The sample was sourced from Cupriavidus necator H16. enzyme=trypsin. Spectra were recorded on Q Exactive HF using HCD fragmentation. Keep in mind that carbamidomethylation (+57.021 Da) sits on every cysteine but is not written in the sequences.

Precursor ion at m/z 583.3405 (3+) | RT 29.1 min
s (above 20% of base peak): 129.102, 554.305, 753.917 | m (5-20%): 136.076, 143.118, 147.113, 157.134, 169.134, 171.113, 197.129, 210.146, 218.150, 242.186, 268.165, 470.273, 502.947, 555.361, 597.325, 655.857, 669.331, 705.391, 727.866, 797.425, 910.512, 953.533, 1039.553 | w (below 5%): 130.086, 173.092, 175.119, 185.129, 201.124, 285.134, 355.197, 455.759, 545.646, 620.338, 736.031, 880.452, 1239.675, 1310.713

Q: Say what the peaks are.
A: 175.119 y(1)+ | 554.305 y(5)+ | 669.331 y(6)+ | 797.425 y(7)+ | 910.512 y(8)+ | 455.759 y(8)++ | 1039.553 y(9)+ | 1239.675 y(11)+ | 620.338 y(11)++ | 1310.713 y(12)+ | 655.857 y(12)++ | 705.391 y(13)++ | 753.917 y(14)++ | 502.947 y(14)+++ | 545.646 y(15)+++ | 242.186 b(2)+ | 143.118 internal VA-CO | 169.134 internal PV-CO | 171.113 internal VA | 197.129 internal PV | 201.124 internal SL | 268.165 internal PVA | 355.197 internal PVAS | 597.325 internal PVASLE

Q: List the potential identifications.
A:
1. IKPVASLEIKDPNAPR - almost certain